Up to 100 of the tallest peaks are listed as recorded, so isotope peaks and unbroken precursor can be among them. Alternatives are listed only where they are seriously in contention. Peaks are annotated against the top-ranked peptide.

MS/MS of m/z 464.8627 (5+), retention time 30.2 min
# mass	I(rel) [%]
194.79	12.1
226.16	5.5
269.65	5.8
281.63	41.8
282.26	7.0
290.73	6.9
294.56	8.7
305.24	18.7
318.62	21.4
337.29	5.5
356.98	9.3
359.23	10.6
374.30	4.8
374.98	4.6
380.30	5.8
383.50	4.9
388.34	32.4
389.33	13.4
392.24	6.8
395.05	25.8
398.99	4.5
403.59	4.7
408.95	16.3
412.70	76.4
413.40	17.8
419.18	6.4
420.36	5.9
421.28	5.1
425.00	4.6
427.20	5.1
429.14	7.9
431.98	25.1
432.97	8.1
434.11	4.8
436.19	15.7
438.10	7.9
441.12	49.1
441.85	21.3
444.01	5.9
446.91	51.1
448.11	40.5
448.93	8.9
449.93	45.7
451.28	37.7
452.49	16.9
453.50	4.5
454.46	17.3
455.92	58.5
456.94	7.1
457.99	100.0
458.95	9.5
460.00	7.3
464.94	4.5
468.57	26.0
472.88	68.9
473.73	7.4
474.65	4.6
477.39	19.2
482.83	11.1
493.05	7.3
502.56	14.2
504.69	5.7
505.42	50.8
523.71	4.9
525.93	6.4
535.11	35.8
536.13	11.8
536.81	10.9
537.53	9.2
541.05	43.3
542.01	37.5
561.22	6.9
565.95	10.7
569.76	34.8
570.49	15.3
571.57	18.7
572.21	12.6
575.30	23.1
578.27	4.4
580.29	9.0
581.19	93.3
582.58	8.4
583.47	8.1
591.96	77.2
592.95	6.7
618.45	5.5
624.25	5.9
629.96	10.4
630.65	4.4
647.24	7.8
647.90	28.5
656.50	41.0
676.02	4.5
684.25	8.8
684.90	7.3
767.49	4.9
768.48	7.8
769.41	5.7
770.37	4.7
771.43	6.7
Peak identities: 451.28 y1 +K(+304.21), 580.29 y2 +E, 408.95 y4(2+) +VH, 477.39 y5(2+) +H, 535.11 y6(2+) +D, 591.96 y7(2+) +N, 656.50 y8(2+) +E, 392.24 b1 +(+304.21)-S, 412.70 b2(2+) +K(+304.21), 505.42 b4(2+) +GQ, 569.76 b5(2+) +E, 581.19 b10(3+)
Candidates:
#1 (+304.21)-SK(+304.21)GQENDHVHEK(+304.21)	0.99
Mods: a TMTpro tag on the N-terminus, a TMTpro tag on K2 and a TMTpro tag on K12 | Chemical formula: C81[13C]21H165N23[15N]6O31 | Precursor mass error: +0.8 ppm | Share of listed intensity explained: 27% | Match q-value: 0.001

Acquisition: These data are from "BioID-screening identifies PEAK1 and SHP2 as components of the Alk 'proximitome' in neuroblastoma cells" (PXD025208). The origin of the sample is Homo sapiens. Sample conditions: strain: neuroblastoma cell line expressing inducible ALK-BirA*; material: cells; extract: streptavidin pull-down of biotinylated proteins. Digest: trypsin. Acquisition details: instrument Orbitrap Fusion Lumos, fragmentation CID. Expect fragment mass errors of up to 0.5 m/z.